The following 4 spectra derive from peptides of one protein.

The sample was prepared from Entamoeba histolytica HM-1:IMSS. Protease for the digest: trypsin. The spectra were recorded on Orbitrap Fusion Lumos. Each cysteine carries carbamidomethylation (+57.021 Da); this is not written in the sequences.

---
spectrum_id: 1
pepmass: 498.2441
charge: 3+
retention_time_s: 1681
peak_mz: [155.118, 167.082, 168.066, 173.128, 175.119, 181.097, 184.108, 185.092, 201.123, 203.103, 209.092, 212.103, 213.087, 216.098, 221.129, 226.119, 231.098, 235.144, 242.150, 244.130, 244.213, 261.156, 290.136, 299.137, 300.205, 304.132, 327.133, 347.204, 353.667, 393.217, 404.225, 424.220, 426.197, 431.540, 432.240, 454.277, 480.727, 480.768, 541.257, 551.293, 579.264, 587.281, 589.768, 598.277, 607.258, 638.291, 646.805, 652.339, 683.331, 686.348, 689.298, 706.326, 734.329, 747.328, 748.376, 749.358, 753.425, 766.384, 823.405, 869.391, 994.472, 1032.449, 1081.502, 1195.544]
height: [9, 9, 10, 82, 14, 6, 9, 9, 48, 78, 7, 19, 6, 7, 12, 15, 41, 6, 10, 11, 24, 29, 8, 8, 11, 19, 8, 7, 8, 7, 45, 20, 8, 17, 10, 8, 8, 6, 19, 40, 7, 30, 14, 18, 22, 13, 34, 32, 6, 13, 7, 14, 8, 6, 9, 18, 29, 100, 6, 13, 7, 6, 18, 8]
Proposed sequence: VTPNSGNHVYYNK (99%)
What each peak is:
261.156	y2
424.220	y3
587.281	y4
686.348	y5
823.405	y6
994.472	y8
1081.502	y9
541.257	y9++
1195.544	y10
598.277	y10++
646.805	y11++
431.540	y11+++
201.123	b2
244.130	y2-NH3
589.768	y10-NH3++
638.291	y11-NH3++
173.128	a2
299.137	internal-PNS
607.258	internal-PNSGNH
Likely co-fragmented peptide: TENTFGATR/2 at m/z 498.74, with y1 175.119, b2 231.098, y3 347.204, y4 404.225, y5 551.293, y6 652.339, y7 766.384

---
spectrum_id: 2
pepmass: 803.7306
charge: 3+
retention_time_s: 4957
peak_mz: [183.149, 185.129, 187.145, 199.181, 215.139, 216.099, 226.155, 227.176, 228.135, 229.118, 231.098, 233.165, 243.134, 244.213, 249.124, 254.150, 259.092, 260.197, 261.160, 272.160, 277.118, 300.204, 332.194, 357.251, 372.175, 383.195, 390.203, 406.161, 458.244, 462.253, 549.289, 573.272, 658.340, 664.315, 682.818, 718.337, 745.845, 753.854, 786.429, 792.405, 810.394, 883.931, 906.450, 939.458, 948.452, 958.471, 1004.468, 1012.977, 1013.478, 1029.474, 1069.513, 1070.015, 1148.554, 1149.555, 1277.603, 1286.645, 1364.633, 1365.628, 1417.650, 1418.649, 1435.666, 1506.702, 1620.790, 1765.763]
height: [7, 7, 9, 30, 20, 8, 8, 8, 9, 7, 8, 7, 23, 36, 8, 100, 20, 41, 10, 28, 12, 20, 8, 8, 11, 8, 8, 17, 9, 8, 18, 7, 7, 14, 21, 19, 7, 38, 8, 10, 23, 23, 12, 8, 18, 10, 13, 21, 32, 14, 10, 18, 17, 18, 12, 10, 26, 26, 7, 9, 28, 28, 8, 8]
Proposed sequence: GTLLEEFLAASENQNKDSSDLK (99%)
What each peak is:
260.197	y2
462.253	y4
549.289	y5
664.315	y6
792.405	y7
906.450	y8
1148.554	y10
1277.603	y11
1364.633	y12
682.818	y12++
1435.666	y13
718.337	y13++
1506.702	y14
753.854	y14++
810.394	y15++
883.931	y16++
948.452	y17++
1012.977	y18++
1069.513	y19++
272.160	b3
1417.650	y13-H2O
1418.649	y13-NH3
1004.468	y18-NH3++
254.150	b3-H2O
185.129	internal-LA
187.145	internal-TL-CO
199.181	internal-LL-CO
215.139	internal-TL
227.176	internal-LL
229.118	internal-DL
231.098	internal-EE-CO
233.165	internal-FL-CO
243.134	internal-LE
249.124	internal-EF-CO
259.092	internal-EE
261.160	internal-FL
277.118	internal-EF
372.175	internal-LEE
390.203	internal-EFL
406.161	internal-EEF
1013.478	y18++ iso1
1070.015	y19++ iso1
1149.555	y10 iso1
1365.628	y12 iso1

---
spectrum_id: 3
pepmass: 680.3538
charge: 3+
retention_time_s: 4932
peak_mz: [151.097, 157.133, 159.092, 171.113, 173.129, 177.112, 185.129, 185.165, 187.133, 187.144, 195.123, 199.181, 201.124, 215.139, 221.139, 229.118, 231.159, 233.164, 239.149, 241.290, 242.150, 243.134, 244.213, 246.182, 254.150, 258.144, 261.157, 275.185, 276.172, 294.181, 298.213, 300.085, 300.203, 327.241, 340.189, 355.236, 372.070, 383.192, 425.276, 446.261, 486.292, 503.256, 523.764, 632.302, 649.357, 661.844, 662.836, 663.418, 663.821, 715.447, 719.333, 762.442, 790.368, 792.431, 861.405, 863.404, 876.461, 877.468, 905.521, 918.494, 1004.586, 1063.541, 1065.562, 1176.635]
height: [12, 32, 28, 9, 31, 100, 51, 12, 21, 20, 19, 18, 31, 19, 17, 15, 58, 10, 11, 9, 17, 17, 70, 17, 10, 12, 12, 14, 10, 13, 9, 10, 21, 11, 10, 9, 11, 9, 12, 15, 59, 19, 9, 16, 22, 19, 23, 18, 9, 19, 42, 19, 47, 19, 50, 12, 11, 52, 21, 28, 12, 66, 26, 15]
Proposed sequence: FKGTLLEEFLAASENQNK (99%)
What each peak is:
261.157	y2
503.256	y4
632.302	y5
719.333	y6
790.368	y7
861.405	y8
276.172	b2
918.494	b8
1065.562	b9
Likely co-fragmented peptide: ALIWDLYPIEK/2 at m/z 680.88, with b2 185.129, b3 298.213, y4 486.292, y5 649.357, y6 762.442, y7 877.468, y8 1063.541, y9 1176.635

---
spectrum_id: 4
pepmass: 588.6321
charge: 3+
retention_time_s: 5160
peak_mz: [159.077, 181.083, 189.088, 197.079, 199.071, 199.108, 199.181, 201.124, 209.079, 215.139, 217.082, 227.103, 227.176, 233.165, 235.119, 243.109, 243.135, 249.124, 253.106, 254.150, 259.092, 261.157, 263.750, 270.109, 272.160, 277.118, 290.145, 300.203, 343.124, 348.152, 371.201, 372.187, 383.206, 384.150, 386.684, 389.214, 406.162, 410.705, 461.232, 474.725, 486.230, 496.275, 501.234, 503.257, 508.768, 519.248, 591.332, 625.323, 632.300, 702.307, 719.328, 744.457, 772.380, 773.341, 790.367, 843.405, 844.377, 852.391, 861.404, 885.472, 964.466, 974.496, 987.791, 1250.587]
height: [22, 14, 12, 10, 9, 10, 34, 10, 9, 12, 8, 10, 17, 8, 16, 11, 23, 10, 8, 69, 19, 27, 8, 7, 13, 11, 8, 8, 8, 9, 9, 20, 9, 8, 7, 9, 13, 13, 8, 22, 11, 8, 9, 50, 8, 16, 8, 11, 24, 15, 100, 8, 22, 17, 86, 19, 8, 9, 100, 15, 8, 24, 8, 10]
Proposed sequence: GTLLEEFLAASENQNK (99%)
What each peak is:
261.157	y2
389.214	y3
503.257	y4
632.300	y5
719.328	y6
790.367	y7
861.404	y8
974.496	y9
1250.587	y11
159.077	b2
272.160	b3
371.201	y3-H2O
372.187	y3-NH3
486.230	y4-NH3
702.307	y6-NH3
773.341	y7-NH3
386.684	y7-H2O++
843.405	y8-H2O
844.377	y8-NH3
254.150	b3-H2O
496.275	b5-H2O
625.323	b6-H2O
772.380	b7-H2O
885.472	b8-H2O
189.088	internal-SE-CO
199.071	internal-SE-H2O
199.181	internal-LL-CO
215.139	internal-TL
217.082	internal-SE
227.176	internal-LL
243.109	internal-NQ
243.135	internal-LE
249.124	internal-EF-CO
259.092	internal-EE
277.118	internal-EF
406.162	internal-EEF
519.248	internal-LEEF

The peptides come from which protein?
SPRY domain-containing protein (EHI_025470, C4M334).

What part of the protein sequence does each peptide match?
FKGTLLEEFLAASENQNK (174-191), GTLLEEFLAASENQNK (176-191), GTLLEEFLAASENQNKDSSDLK (176-197), VTPNSGNHVYYNK (438-450).

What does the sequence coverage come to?
7% (37 of 512 residues).